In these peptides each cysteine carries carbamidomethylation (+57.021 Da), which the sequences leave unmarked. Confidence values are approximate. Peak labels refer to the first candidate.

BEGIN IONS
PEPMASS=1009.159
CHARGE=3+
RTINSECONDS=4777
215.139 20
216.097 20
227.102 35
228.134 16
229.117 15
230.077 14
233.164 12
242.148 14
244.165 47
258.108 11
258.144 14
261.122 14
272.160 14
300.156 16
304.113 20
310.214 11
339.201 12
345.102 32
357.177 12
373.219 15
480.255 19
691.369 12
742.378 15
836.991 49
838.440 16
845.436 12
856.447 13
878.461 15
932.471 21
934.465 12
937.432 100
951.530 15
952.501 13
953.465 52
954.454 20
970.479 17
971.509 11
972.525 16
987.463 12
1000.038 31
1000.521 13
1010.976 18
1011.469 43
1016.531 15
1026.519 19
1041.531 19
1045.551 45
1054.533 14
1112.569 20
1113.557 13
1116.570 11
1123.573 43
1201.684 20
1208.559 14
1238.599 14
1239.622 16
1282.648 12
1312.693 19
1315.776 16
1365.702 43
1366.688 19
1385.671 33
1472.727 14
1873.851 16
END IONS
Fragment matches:
b3: 304.11
y4: 480.26
y8: 878.46
y17 2+: 937.43
y18 2+: 1010.98
y18 2+ M+1: 1011.47
y12: 1312.69
y13: 1472.73
y17: 1873.85
Candidates:
* STDFINTIIFPGSCCPSLHALVDAAYR (prob. 90%)
Modified residues: only the fixed ones; Theoretical neutral mass: 3024.4474 Da; Explained intensity: 20%; Bond coverage: 7 of 26; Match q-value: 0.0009; Organism: Phaeodactylum tricornutum

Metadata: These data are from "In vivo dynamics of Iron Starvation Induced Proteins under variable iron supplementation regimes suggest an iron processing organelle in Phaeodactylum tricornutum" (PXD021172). The sample is from Phaeodactylum tricornutum. Sample details: material: cells. The proteins were cleaved with trypsin. Spectra from Q Exactive Plus.